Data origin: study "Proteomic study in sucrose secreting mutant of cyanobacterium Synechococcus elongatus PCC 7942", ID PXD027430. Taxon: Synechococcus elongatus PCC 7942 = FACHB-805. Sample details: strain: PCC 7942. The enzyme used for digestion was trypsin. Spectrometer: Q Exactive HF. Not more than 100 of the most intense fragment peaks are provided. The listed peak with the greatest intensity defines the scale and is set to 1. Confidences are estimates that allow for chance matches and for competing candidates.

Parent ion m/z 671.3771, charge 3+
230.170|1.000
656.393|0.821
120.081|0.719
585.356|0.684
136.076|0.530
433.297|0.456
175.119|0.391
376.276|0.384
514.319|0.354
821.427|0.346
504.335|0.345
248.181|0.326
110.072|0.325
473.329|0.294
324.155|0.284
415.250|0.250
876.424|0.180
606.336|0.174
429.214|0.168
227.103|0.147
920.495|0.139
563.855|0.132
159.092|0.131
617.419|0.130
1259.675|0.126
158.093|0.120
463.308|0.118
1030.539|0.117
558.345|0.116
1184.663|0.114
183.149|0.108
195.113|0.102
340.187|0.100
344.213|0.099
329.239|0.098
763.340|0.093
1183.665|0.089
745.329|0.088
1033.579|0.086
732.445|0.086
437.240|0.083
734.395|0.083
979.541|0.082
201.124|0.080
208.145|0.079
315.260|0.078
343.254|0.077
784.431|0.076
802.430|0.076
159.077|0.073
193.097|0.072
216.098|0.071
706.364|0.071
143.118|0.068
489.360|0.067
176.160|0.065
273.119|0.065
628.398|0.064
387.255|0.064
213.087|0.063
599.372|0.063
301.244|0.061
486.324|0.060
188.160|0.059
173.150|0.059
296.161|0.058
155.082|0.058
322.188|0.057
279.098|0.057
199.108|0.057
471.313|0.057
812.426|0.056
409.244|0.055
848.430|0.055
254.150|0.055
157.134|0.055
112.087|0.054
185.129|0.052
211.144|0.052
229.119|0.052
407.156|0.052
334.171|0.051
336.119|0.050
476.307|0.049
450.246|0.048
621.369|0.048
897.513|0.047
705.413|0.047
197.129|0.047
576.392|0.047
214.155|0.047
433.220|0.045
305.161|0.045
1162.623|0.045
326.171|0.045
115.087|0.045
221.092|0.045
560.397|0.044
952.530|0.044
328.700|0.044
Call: [+229.1629]-NAVAAPPELVSQGVQFR (confidence 99%)
PTMs: a TMT 6/10/11-plex tag on the N-terminus | Calculated mass: 2011.1054 Da | Bonds covered: 15 of 16 | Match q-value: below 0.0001 | Protein match: UDP-N-acetylmuramoylalanine--D-glutamate ligase (murD, Q31MM2) | Protein positions: 33-49 | Taxon: Synechococcus elongatus | Residues the ladder does not order: G13-V14
Assignments: 112.087 imm. R-NH3; 120.081 imm. F; 158.093 y1-NH3; 175.119 y1; 230.170 intact tag; 273.119 int SQG; 305.161 y2-NH3; 322.188 y2; 324.155 int PPE; 340.187 int PEL; 344.213 b1; 387.255 a2; 415.250 b2; 433.220 y3-NH3; 437.240 int PPEL; 450.246 y3; 486.324 a3; 514.319 b3; 585.356 b4; 606.336 y5; 628.398 a5; 656.393 b5; 734.395 y6; 821.427 y7; 920.495 y8; 979.541 b8; 1033.579 y9; 1162.623 y10; 1259.675 y11